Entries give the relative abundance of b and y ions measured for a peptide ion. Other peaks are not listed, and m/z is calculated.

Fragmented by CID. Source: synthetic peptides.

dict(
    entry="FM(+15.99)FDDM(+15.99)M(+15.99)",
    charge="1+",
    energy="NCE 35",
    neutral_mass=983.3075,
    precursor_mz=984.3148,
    mz=[295.111,313.089,428.116,442.180,543.143,557.206,672.233,690.211,819.269,837.246],
    intensity=[0.050,0.150,0.180,0.050,0.140,0.140,0.490,1.000,0.510,0.060],
    ann=["b2","y2","y3","b3","y4","b4","b5","y5","b6","y6"]
)

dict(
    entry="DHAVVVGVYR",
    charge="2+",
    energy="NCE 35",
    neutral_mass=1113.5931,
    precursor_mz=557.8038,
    mz=[175.119,253.093,261.637,297.174,311.171,324.130,338.182,339.682,346.708,389.216,396.242,423.199,431.761,437.251,470.748,494.272,500.290,522.267,593.341,621.336,678.357,692.409,777.425,791.477,862.515,940.489],
    intensity=[0.090,0.660,0.030,0.020,0.020,0.620,0.100,0.020,0.010,0.010,0.030,0.500,0.030,0.060,0.140,0.560,0.480,0.460,0.580,0.300,0.070,1.000,0.080,0.890,0.970,0.040],
    ann=["y1","b2","b5++","y5++","b6++","b3","y2","b7++","y6++","b8++","y7++","b4","y8++","y3","b9++","y4","y9++","b5","y5","b6","b7","y6","b8","y7","y8","b9"]
)

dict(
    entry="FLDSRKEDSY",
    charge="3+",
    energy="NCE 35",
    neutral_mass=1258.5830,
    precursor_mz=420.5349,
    mz=[182.081,261.160,269.113,376.187,399.193,442.709,496.246,500.223,539.762,556.765],
    intensity=[0.030,0.090,0.020,0.100,0.010,0.280,0.030,1.000,0.050,0.420],
    ann=["y1","b2","y2","b3","y6++","y7++","b8++","y8++","b9++","y9++"]
)

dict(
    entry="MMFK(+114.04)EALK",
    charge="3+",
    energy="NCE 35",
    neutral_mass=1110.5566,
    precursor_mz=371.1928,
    mz=[130.602,147.113,260.197,263.088,326.651,331.234,351.711,391.172,410.157,425.245,460.277,483.233,490.765,702.414],
    intensity=[0.030,0.060,0.050,0.170,0.120,0.110,0.550,0.030,0.030,0.920,0.140,0.020,1.000,0.030],
    ann=["y2++","y1","y2","b2","b4++","y3","y5++","b5++","b3","y6++","y4","b7++","y7++","y5"]
)

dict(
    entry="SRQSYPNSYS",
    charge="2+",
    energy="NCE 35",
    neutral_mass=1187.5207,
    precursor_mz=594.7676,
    mz=[244.140,269.113,372.199,417.199,459.231,460.715,542.246,551.252,567.241,622.294,730.304,817.336,833.390,920.422,945.395],
    intensity=[0.010,0.050,0.010,0.040,0.040,0.050,0.960,0.020,0.970,1.000,0.040,0.010,0.060,0.120,0.020],
    ann=["b2","y2","b3","b7++","b4","b8++","b9++","y9++","y5","b5","y6","y7","b7","b8","y8"]
)

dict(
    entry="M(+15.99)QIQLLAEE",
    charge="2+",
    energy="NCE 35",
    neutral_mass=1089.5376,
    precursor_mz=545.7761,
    mz=[276.101,277.103,348.140,389.185,461.224,517.244,574.308,630.328,702.367,743.412,814.449,815.451,943.492],
    intensity=[0.030,0.110,0.520,0.050,0.130,0.100,0.080,0.150,0.060,1.000,0.350,0.130,0.230],
    ann=["b2","y2","y3","b3","y4","b4","y5","b5","y6","b6","b7","y7","b8"]
)

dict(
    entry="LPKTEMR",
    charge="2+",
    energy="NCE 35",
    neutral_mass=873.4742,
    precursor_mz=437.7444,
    mz=[175.119,211.144,306.159,332.676,339.239,381.202,536.250,569.329,664.345,700.370,761.397],
    intensity=[0.020,0.040,0.250,0.390,0.040,1.000,0.260,0.120,0.190,0.010,0.060],
    ann=["y1","b2","y2","y5++","b3","y6++","y4","b5","y5","b6","y6"]
)